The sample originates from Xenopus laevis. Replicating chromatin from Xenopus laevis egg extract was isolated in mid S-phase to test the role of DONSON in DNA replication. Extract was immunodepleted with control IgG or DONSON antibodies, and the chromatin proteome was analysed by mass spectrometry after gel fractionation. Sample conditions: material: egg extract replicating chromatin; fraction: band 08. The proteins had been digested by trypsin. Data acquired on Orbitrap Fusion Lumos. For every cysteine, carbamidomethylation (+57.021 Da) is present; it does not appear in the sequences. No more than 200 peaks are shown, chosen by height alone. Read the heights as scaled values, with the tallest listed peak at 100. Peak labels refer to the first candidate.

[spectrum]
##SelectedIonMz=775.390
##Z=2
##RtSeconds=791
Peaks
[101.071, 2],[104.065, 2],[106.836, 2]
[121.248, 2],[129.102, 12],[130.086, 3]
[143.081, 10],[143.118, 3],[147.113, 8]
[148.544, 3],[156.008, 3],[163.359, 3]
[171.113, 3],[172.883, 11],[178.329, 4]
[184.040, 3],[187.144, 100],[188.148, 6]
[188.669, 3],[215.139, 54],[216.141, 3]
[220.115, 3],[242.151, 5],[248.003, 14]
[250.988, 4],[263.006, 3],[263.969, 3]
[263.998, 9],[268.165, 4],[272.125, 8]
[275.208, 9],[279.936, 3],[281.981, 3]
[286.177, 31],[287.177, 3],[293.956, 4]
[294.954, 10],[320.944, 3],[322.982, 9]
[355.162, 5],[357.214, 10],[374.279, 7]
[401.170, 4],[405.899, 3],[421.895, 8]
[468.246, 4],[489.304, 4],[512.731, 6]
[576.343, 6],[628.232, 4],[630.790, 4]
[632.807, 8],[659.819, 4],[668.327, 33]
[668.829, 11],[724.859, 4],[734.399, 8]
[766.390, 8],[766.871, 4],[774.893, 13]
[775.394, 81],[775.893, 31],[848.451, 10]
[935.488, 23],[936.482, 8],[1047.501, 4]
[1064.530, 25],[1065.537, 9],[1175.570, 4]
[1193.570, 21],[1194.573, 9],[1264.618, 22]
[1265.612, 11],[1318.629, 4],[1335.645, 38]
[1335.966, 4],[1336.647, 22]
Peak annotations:
m/z 147.11: y1 +K
m/z 275.21: y2 +K
m/z 374.28: y3 +V
m/z 489.30: y4 +D
m/z 576.34: y5 +S
m/z 734.40: y7 +GT
m/z 848.45: y8 +N
m/z 935.49: y9 +S
m/z 468.25: y9++
m/z 1064.53: y10 +E
m/z 1193.57: y11 +E
m/z 1264.62: y12 +A
m/z 632.81: y12++
m/z 1335.65: y13 +A
m/z 668.33: y13++
m/z 724.86: y14++ +I
m/z 215.14: b2 +TI
m/z 286.18: b3 +A
m/z 357.21: b4 +A
m/z 129.10: y1-H2O
m/z 130.09: y1-NH3
m/z 1047.50: y10-NH3
m/z 1175.57: y11-H2O
m/z 1318.63: y13-NH3
m/z 659.82: y13-NH3++
m/z 268.17: b3-H2O
m/z 187.14: a2
m/z 766.39: precursor-H2O++
m/z 766.87: precursor-NH3++
m/z 775.39: precursor++
m/z 143.08: internal-AA
m/z 272.13: internal-AAE
m/z 401.17: internal-AAEE
m/z 188.15: a2 13C
m/z 216.14: b2 13C
m/z 287.18: b3 13C
m/z 668.83: y13++ 13C
m/z 775.89: precursor++ 13C
m/z 1065.54: y10 13C
m/z 1194.57: y11 13C
m/z 1265.61: y12 13C
m/z 1336.65: y13 13C
Best candidate: TIAAEESNGTSDVKK
How sure: 99%
Alternatives: none close
Matched intensity: 80%; Precursor neutral mass: 1548.765 Da; Order not fixed by the main ion series: G9-T10